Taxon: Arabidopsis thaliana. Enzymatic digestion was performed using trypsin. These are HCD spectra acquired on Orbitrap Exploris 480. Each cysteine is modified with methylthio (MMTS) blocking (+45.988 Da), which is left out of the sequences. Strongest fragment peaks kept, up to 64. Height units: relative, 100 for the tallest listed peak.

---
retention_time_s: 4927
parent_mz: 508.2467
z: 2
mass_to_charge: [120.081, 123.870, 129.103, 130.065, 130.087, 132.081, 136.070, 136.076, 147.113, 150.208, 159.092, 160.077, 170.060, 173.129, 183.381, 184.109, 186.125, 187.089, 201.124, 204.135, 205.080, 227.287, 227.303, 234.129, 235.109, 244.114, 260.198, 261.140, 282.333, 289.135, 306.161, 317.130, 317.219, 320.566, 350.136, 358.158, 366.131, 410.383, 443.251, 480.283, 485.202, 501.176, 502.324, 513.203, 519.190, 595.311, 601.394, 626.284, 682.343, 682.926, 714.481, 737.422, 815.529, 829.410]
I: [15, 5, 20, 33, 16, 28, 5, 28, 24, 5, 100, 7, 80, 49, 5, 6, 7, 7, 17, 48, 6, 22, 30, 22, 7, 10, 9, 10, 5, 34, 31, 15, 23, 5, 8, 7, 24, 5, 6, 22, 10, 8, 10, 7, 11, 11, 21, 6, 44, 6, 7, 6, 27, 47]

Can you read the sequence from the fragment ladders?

The neutral mass is 1014.479 Da for the 2+ precursor at m/z 508.2467.

y series, C-terminal end first, starting from the mass of water plus a proton (19.018):
y1 147.113: +128.095 = K
y2 204.135: +57.022 = G
y3 317.219: +113.084 = L/I
y4 480.283: +163.064 = Y
y5 595.311: +115.028 = D
y6 682.343: +87.032 = S
y7 829.410: +147.067 = F
What remains between the final y ion and the whole peptide (MH+)? 186.08 = W

The match is WFSDYLGK (calculated mass 1014.481 Da). The ladders do not distinguish L from I.

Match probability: 99%
Annotation: 147.113 [y1] | 204.135 [y2] | 317.219 [y3] | 480.283 [y4] | 595.311 [y5] | 682.343 [y6] | 829.410 [y7] | 129.103 [y1-18] | 130.087 [y1-17] | 186.125 [y2-18] | 306.161 [a2] | 350.136 [int FSD] | 366.131 [int SDY] | 513.203 [int FSDY] | 120.081 [F immonium] | 136.076 [Y immonium] | 159.092 [W immonium]